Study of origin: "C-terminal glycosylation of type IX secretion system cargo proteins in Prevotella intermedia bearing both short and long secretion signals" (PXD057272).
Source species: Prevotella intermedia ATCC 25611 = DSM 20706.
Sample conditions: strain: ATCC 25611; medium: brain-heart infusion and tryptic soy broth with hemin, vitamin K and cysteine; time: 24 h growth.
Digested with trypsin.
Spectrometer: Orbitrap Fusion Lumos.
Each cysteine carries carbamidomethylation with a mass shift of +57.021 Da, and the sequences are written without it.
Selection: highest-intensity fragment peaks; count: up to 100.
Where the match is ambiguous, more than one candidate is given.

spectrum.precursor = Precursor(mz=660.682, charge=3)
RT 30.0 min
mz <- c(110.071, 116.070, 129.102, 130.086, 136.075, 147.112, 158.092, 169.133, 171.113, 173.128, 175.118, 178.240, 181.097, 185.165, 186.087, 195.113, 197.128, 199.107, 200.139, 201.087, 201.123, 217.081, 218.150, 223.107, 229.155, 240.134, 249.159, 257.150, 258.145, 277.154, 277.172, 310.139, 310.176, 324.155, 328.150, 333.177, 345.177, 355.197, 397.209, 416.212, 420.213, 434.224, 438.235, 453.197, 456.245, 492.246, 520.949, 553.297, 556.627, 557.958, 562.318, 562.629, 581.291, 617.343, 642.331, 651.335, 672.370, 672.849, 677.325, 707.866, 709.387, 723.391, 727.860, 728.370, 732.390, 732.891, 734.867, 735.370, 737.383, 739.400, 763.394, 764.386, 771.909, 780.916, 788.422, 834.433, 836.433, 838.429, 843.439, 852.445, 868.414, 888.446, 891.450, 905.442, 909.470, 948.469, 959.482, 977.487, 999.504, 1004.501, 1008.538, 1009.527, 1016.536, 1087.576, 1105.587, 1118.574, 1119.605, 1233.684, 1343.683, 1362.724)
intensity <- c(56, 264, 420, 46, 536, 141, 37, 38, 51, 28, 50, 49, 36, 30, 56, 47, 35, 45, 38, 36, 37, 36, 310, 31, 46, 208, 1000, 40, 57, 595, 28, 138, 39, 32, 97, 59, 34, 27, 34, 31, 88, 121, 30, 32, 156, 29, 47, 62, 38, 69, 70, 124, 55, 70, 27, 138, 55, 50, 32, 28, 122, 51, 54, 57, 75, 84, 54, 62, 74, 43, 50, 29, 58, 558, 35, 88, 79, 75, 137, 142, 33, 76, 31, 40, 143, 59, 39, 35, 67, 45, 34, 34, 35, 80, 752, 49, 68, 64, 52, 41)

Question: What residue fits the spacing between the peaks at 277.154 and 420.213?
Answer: The spacing of 143.059 matches glutamate (E) with methylation, whose residue mass is 143.058.

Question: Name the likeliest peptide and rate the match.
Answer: {"YLE[Methyl]PTEKPVAEFKTDAK": "fairly high"}

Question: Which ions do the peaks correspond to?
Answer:
147.112  y1
218.150  y2
333.177  y3
434.224  y4
562.318  y5
709.387  y6
355.197  y6 2+
838.429  y7
909.470  y8
1008.538  y9
1105.587  y10
553.297  y10 2+
1233.684  y11
617.343  y11 2+
1362.724  y12
732.390  y13 2+
780.916  y14 2+
520.949  y14 3+
852.445  y15 2+
277.154  b2
420.213  b3
129.102  y1-H2O
130.086  y1-NH3
200.139  y2-H2O
201.123  y2-NH3
416.212  y4-H2O
891.450  y8-H2O
1087.576  y10-H2O
723.391  y13-H2O 2+
771.909  y14-H2O 2+
843.439  y15-H2O 2+
249.159  a2
169.133  internal PV-CO
171.113  internal VA
181.097  internal PT-H2O
197.128  internal PV
199.107  internal PT
201.087  internal AE
217.081  internal TD
229.155  internal LE[Methyl]-CO
240.134  internal EK-H2O
257.150  internal LE[Methyl]
258.145  internal EK
310.139  internal PTE-H2O
328.150  internal PTE
345.177  internal KTD
397.209  internal PVAE
456.245  internal PTEK
492.246  internal FKTD
672.370  internal PVAEFK
136.075  Y immonium
732.891  y13 2+ M+1